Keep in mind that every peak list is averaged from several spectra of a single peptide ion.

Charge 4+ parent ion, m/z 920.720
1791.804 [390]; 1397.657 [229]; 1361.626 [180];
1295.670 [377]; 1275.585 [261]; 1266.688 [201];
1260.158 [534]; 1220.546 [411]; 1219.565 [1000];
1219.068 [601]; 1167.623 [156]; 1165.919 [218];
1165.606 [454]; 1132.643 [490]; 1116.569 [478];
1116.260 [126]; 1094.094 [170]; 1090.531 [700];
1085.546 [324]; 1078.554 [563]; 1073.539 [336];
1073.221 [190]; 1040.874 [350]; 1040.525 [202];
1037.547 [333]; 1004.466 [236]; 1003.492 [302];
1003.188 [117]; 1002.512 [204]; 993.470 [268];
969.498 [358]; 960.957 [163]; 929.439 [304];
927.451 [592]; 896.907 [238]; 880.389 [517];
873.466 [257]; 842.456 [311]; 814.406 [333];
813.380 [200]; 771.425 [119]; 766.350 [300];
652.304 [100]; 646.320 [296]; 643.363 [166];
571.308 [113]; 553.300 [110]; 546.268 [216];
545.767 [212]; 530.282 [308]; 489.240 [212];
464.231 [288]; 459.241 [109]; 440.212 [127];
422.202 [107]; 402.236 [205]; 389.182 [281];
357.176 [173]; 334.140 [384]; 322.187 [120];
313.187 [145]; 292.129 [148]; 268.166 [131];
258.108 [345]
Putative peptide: GEFLNNVAQALGRPLRLEPQAEDAPLNNYANER - 90%
PTMs: none
Explained intensity: 32%
Bonds covered: 12 of 32
From protein: Uncharacterized protein YkgG (ykgG, P77433)
Ion assignments:
  313.19 int QAL
  334.14 b3
  489.24 y4
  545.77 y9++
  546.27 y9++ M+1
  652.30 y5
  766.35 y6
  880.39 y7
  969.50 y26+++
  993.47 y8
  1002.51 y27+++
  1040.53 y28+++
  1040.87 y28+++ M+1
  1078.55 y29+++
  1090.53 y9
  1094.09 b20-NH3++
  1116.26 y30+++
  1260.16 b23++
  1295.67 b24++

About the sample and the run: The sample originates from Escherichia coli. The peptide ions were fragmented by HCD.